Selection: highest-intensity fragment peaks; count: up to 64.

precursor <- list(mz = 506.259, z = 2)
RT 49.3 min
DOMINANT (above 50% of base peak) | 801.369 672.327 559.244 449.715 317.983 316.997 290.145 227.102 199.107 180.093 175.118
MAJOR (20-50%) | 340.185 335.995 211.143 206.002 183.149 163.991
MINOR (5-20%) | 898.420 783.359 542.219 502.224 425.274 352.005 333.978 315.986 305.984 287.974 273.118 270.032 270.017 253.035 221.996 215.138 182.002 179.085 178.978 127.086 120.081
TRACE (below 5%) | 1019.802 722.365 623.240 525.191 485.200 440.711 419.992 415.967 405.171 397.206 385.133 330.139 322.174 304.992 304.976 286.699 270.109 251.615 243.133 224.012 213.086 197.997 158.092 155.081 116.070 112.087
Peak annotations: 175.118 -> y1+ +R, 290.145 -> y2+ +D, 405.171 -> y3+ +D, 502.224 -> y4+ +P, 251.615 -> y4++, 559.244 -> y5+ +G, 672.327 -> y6+ +I, 801.369 -> y7+ +E, 898.420 -> y8+ +P, 449.715 -> y8++, 211.143 -> b2+ +LP, 340.185 -> b3+ +E, 722.365 -> b7+, 158.092 -> y1-NH3+, 273.118 -> y2-NH3+, 485.200 -> y4-NH3+, 542.219 -> y5-NH3+, 783.359 -> y7-H2O+, 440.711 -> y8-H2O++, 322.174 -> b3-H2O+, 183.149 -> a2+, 127.086 -> int. GP-CO, 155.081 -> int. GP, 199.107 -> int. PE-CO, 213.086 -> int. PD, 215.138 -> int. EI-CO, 227.102 -> int. PE, 243.133 -> int. EI, 270.109 -> int. GPD, 385.133 -> int. GPDD, 397.206 -> int. PEIG, 112.087 -> immonium R-NH3
Shortlist:
1) LPEIGPDDR	confident
Protein: Fatty acid synthase (Bm2014, A0A4E9F532) | Protein's organism: Brugia malayi | Observed mass: 1010.503 Da

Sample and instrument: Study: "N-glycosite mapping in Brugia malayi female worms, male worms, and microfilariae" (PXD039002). Sample species: Brugia malayi. Recorded for this sample: material: whole worms; time: adult female; treatment: PNGase F deglycosylation in 18O water; extract: total tryptic peptides (no enrichment). Digest: trypsin. MS2 spectra: HCD, acquired on Q Exactive.